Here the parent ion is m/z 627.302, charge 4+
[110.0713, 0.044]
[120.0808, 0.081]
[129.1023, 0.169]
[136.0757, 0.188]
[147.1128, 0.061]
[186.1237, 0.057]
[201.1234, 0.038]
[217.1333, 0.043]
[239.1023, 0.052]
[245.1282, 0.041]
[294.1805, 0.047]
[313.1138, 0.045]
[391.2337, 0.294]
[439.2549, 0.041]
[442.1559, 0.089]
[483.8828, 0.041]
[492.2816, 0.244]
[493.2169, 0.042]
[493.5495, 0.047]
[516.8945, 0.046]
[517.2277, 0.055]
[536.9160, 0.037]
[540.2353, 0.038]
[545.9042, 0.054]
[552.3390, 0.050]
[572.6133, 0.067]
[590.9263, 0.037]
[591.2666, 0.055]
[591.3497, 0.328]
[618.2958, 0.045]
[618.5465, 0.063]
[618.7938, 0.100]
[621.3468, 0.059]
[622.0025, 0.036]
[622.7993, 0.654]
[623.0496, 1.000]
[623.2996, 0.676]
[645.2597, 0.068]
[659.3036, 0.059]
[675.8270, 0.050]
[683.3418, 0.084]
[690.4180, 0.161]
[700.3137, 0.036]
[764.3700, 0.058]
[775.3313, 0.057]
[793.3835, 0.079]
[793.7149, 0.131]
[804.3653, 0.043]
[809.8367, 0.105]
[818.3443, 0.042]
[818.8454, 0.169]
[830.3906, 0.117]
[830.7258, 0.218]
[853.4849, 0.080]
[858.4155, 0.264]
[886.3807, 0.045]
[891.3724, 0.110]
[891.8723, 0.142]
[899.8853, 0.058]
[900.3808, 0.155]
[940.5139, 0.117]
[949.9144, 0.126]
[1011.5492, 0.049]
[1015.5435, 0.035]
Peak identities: precursor-17^4 (623.0496), precursor-17^4 isotope (623.2996), precursor-18^4 (622.7993), y(5) (591.3497), y(3) (391.2337), y(14)^2 (858.4155), y(4) (492.2816), immonium Y (136.0757), b(14)-17^2 (818.8454), y(1)-18 (129.1023), y(6) (690.4180), b(15)-17^2 (900.3808), y(20)^3 isotope (793.7149), b(16)-17^2 (949.9144), y(8) (940.5139), b(4)-17 (442.1559), y(17)^3 (683.3418), immonium F (120.0808), y(7) (853.4849), y(20)^3 (793.3835), b(6)-18 (645.2597), y(14)^3 (572.6133), y(1) (147.1128), b(11)-18^2 (659.3036), b(15)-18^2 (899.8853), y(19)^3 (764.3700), internal GK (186.1237), b(13)-17^2 (775.3313), b(10)-17^2 (591.2666), y(9) (1011.5492), y(2) (294.1805), b(3)-17 (313.1138), immonium H (110.0713), internal PF-28 (217.1333), internal PF (245.1282), internal VT (201.1234)
Proposed peptide: QSNEFGKPFYHC[Carbamidomethyl]ASYVVTPFK, probability 99%
Molecular formula: C117H164N28O32S
Calculated monoisotopic mass: 2505.1787 Da
Explained intensity: 77%
Bonds covered: 13 of 20
Order not shown by the fragments: N3-E4, F5-K7, P8-C12

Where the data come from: The sample: run type: standard. Fragmentation | HCD. No biological sample was used; the peptides were synthesised.